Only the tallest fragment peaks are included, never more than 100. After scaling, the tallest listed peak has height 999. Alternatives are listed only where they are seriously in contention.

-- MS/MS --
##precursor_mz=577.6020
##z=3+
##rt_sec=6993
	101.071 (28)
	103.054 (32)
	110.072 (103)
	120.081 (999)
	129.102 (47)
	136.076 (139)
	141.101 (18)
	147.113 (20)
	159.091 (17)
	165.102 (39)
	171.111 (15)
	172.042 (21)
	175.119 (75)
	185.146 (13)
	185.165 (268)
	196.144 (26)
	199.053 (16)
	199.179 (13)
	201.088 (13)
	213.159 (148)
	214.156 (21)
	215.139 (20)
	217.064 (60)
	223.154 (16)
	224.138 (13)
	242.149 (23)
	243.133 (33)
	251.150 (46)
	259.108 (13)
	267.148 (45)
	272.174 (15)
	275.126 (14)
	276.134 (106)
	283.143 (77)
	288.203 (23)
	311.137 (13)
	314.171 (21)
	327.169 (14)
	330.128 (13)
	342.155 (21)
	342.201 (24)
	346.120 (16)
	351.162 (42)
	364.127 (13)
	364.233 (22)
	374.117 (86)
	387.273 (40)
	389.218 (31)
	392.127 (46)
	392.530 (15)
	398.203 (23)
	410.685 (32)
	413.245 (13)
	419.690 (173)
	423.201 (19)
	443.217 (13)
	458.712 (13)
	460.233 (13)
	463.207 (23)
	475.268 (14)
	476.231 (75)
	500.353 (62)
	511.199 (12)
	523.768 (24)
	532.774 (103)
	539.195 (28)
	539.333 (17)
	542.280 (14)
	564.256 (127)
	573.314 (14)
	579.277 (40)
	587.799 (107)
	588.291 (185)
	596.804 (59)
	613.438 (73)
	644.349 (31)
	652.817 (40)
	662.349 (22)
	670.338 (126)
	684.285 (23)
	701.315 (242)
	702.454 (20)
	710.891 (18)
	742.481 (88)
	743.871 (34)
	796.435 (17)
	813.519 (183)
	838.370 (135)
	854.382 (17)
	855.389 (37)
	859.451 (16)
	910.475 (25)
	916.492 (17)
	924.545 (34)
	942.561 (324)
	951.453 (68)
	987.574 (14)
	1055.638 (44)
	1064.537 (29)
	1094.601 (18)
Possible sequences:
  C(pyrocam)TFFQILHHTC(cam)QR | 75%
Explained peaks: 175.12 [y1+], 463.21 [y3+], 564.26 [y4+], 701.32 [y5+], 351.16 [y5++], 838.37 [y6+], 419.69 [y6++], 951.45 [y7+], 476.23 [y7++], 1064.54 [y8+], 532.77 [y8++], 596.80 [y9++], 670.34 [y10++], 743.87 [y11++], 392.13 [b3+], 539.20 [b4+], 684.29 [y5-NH3+], 342.16 [y5-H2O++], 410.69 [y6-H2O++], 523.77 [y8-H2O++], 587.80 [y9-H2O++], 588.29 [y9-NH3++], 374.12 [b3-H2O+], 217.06 [a2+], 511.20 [a4+], 214.16 [int(QI-CO)], 223.15 [int(LH-CO)], 242.15 [int(QI)], 251.15 [int(LH)], 275.13 [int(HH)], 276.13 [int(FQ)], 364.23 [int(ILH)], 389.22 [int(FQI)], 423.20 [int(FFQ)], 101.07 [imm Q], 110.07 [imm H], 120.08 [imm F]

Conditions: Organism: Mus musculus. Conditions of this sample: genotype: wild type; material: forebrain; extract: integral membrane fraction (carbonate-extracted); time: adult. Cleaved with trypsin.